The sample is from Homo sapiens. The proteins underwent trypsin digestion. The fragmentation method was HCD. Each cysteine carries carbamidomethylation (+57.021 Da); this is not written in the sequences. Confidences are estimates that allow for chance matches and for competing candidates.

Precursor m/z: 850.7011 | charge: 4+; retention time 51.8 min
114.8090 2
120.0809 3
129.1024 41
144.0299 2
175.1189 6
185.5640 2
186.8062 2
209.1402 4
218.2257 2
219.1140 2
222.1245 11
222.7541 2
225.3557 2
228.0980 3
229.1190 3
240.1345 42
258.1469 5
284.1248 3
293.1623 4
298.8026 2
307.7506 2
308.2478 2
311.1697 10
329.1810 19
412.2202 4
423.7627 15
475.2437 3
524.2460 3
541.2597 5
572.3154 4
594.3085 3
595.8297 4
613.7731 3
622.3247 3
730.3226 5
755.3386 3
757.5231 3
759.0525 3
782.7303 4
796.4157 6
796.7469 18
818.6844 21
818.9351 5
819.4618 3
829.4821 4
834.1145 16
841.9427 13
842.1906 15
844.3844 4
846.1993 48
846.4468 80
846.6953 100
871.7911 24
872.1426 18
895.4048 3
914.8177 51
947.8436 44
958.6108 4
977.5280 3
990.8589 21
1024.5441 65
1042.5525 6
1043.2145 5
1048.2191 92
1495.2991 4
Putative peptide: EKATEVELLNARVQQLEEENTELRTTVTR
Chance of being right: 0.90
Mods: none
Matched intensity: 73%
Cleavages seen: 11 of 28
Source protein: Rab11 family-interacting protein 4 (RAB11FIP4, Q86YS3)
Measured neutral mass: 3398.775 Da
Identified fragments: p-NH3++++ 13C (846.6953), y27+++ (1048.2191), p-NH3++++ (846.4468), y26+++ (1024.5441), y23+++ (914.8177), p-H2O++++ (846.1993), y24+++ (947.8436), b2-H2O (240.1345), y22+++ (871.7911), y25+++ (990.8589), b3 (329.1810), y21+++ (834.1145), y7++ (423.7627), b3-H2O (311.1697), y20+++ (796.4157), y1 (175.1189), b2 (258.1469), b5-H2O (541.2597), y10++ (595.8297), b4-H2O (412.2202), y7-NH3 (829.4821), int. EV (229.1190)